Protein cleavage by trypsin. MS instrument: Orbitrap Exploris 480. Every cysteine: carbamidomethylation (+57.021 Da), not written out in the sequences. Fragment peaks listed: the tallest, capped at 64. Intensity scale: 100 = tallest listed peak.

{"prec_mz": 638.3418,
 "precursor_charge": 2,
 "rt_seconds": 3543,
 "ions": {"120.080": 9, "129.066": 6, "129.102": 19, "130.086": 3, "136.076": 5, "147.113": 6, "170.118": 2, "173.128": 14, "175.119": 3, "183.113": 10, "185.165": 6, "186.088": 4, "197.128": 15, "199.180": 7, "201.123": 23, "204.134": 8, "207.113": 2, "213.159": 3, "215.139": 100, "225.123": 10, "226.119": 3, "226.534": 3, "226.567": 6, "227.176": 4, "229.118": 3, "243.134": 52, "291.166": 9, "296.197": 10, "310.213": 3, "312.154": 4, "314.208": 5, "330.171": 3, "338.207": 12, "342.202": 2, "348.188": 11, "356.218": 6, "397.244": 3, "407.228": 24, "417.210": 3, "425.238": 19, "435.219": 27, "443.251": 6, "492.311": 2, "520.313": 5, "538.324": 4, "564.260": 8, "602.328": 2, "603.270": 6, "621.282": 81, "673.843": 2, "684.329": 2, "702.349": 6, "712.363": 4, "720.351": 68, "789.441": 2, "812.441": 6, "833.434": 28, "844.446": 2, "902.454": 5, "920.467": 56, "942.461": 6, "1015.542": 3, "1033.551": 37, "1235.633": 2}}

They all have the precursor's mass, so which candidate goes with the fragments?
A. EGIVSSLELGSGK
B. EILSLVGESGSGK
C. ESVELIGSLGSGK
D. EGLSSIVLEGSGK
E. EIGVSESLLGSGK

B. Match counts for b and y ions: 4 for A, 14 for B, 4 for C, 4 for D and 6 for E.

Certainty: 0.99
Ions assigned:
mz,ion
147.113,y(1)
204.134,y(2)
291.166,y(3)
348.188,y(4)
435.219,y(5)
564.260,y(6)
621.282,y(7)
720.351,y(8)
833.434,y(9)
920.467,y(10)
1033.551,y(11)
243.134,b(2)
356.218,b(3)
443.251,b(4)
129.102,y(1)-H2O
130.086,y(1)-NH3
417.210,y(5)-H2O
603.270,y(7)-H2O
902.454,y(10)-H2O
1015.542,y(11)-H2O
225.123,b(2)-H2O
338.207,b(3)-H2O
425.238,b(4)-H2O
538.324,b(5)-H2O
215.139,a(2)
173.128,internal LS-CO
183.113,internal LS-H2O
185.165,internal LV-CO
199.180,internal IL-CO
201.123,internal LS
213.159,internal LV
227.176,internal IL
296.197,internal ILS-H2O
314.208,internal ILS